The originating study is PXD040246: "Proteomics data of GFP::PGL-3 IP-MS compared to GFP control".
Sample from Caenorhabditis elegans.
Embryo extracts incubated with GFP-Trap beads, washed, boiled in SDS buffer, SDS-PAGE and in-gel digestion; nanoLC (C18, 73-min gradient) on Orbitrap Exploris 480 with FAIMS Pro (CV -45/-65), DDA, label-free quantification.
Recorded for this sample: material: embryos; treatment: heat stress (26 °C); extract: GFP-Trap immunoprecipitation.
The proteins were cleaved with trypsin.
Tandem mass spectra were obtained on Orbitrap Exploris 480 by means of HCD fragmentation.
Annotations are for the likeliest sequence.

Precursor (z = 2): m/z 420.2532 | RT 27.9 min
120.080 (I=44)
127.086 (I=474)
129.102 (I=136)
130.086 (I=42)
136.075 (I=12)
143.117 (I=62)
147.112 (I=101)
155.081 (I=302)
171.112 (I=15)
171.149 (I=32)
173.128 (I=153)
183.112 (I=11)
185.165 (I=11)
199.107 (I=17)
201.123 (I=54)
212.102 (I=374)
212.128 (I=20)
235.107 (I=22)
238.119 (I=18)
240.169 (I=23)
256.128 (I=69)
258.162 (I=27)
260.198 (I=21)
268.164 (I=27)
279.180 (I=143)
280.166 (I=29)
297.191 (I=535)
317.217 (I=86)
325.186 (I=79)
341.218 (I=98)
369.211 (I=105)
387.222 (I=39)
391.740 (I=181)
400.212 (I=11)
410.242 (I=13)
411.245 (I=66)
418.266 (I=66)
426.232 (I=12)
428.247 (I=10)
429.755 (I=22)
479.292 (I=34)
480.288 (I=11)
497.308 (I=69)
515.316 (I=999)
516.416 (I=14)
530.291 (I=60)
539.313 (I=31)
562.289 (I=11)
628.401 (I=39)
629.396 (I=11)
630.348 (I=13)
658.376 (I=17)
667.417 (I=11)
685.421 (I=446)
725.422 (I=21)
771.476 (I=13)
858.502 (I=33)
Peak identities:
127.086 → a2
129.102 → y1-H2O
130.086 → y1-NH3
143.117 → internal GI-CO
147.112 → y1
155.081 → b2
171.112 → internal GI
199.107 → internal PT
201.123 → y4-NH3^2+
212.102 → b3
238.119 → internal PTG-H2O
256.128 → internal PTG
258.162 → y5^2+
260.198 → y2
268.164 → internal PGI
297.191 → a4
317.217 → y3
325.186 → b4
369.211 → internal GIPT
391.740 → y8^2+
411.245 → precursor-H2O^2+
418.266 → y4
497.308 → y5-H2O
515.316 → y5
628.401 → y6
667.417 → y7-H2O
685.421 → y7
Suggested sequence: GPGIPTGLK, probability 0.99
PTMs: none
Error: +0.7 ppm
Intensity explained: 82%
Bond coverage: 8 of 8
Protein's organism: Caenorhabditis elegans
Measured neutral mass: 838.492 Da
Order taken from the database: none